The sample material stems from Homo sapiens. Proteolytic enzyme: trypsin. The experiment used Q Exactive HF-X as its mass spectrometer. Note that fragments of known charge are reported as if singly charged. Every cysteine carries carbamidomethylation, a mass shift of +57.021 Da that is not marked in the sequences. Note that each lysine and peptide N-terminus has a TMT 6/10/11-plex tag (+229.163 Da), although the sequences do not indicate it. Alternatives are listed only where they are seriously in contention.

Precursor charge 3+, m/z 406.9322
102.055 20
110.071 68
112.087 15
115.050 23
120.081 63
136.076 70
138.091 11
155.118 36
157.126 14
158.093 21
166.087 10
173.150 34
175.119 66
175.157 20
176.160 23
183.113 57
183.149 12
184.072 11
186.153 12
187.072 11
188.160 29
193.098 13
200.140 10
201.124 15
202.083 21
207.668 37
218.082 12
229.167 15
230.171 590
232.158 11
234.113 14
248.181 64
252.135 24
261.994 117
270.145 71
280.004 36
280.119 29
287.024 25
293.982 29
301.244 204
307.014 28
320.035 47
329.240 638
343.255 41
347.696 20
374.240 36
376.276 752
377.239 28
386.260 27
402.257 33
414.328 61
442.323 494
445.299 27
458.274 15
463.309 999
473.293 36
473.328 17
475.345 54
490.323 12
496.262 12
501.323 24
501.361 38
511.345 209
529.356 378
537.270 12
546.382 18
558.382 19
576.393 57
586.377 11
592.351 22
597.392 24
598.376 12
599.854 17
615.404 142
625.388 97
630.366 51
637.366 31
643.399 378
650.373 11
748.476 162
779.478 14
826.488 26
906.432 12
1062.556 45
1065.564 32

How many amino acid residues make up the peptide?
A total of 7 residues.

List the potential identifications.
{"VISNLSK": "strong, 95%"}

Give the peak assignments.
463.31 y2; 376.28 y1; 329.24 b1; 230.17 tag ion; 442.32 b2; 643.40 b4; 529.36 b3; 511.35 b3-H2O; 301.24 a1; 615.40 a4; 625.39 b4-H2O; 414.33 a2; 576.39 y3; 183.11 IS-H2O internal; 501.36 a3; 445.30 y2-H2O; 826.49 b6-NH3; 202.08 SN internal; 558.38 y3-H2O; 201.12 IS internal; 184.07 SN-H2O internal; 232.16 y2^2+

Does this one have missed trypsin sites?
None.

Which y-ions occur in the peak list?
y1, y2 and y3.

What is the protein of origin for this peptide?
Tuftelin-interacting protein 11 (TFIP11, Q9UBB9), residues 369 to 375.

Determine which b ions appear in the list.
b1, b2, b3 and b4.